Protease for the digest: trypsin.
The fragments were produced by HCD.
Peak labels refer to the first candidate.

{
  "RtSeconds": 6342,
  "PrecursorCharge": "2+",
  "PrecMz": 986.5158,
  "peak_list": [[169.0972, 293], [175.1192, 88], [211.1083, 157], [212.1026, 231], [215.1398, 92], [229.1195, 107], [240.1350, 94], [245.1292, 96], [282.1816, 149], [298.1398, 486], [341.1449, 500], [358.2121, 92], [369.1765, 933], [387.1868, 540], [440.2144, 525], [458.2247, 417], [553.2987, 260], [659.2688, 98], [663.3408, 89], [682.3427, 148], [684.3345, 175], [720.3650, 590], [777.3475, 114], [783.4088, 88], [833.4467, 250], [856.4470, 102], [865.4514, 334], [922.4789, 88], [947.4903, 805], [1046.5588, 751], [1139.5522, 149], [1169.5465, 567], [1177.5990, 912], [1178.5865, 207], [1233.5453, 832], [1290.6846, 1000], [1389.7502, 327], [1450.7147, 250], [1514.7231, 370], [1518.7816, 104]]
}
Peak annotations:
| m/z | ion |
|---|---|
| 175.1192 | y1 |
| 211.1083 | internal EV-H2O |
| 212.1026 | internal PN |
| 215.1398 | a2 |
| 229.1195 | internal EV |
| 341.1449 | internal EPN |
| 440.2144 | internal PNEV |
| 553.2987 | internal PNEVL |
| 663.3408 | y7 |
| 682.3427 | b6 |
| 684.3345 | internal PNEVLM |
| 720.3650 | y8 |
| 833.4467 | y9 |
| 856.4470 | y17-H2O 2+ |
| 865.4514 | y17 2+ |
| 947.4903 | y10 |
| 1046.5588 | y11 |
| 1177.5990 | y12 |
| 1290.6846 | y13 |
| 1389.7502 | y14 |
| 1518.7816 | y15 |
Ranked matches:
  LEPNEVLMVNIGSTATGAR	near certain, 99%
Modified residues: none
Formula: C83H142N24O29S
Precursor mass error: +3.8 ppm
Intensity explained: 56%
Cleavages seen: 11 of 18
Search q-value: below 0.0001
Measured neutral mass: 1971.017 Da
Stretches of unproven order: L1-E2, P3-N4, S13-A18